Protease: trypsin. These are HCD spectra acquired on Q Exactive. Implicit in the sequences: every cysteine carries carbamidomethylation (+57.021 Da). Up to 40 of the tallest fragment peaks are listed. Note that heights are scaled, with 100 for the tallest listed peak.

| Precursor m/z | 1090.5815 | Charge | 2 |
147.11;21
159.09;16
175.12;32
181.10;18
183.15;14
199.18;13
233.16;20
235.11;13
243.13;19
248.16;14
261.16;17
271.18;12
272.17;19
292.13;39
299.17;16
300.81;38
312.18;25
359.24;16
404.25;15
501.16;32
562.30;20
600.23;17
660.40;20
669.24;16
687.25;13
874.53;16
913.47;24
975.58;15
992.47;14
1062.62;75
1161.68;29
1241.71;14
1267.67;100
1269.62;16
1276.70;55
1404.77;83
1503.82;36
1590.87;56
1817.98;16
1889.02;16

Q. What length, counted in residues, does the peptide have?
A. It contains 21 residues.

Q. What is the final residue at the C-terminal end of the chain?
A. Arginine (R)

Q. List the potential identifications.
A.
1. YQAGGLSVQDVSTTLTSLLAR	confident

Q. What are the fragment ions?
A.
  175.12 y1
  292.13 b2
  299.17 internal-AGGL
  359.24 y3
  660.40 y6
  874.53 y8
  975.58 y9
  1062.62 y10
  1161.68 y11
  1276.70 y12
  1404.77 y13
  1503.82 y14
  1590.87 y15
  1817.98 y18
  1889.02 y19

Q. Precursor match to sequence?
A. The m/z should be 1090.5815 in theory, so the error is 0.0 ppm.

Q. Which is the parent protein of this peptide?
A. Epiplakin 1 (Eppk1, A0A8I6AHY5), residues 2483 to 2503.

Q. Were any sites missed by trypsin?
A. Missed sites: 0.

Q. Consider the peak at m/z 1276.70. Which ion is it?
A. m/z 1276.70, ion y12, the last 12 residues (DVSTTLTSLLAR), charge 1+.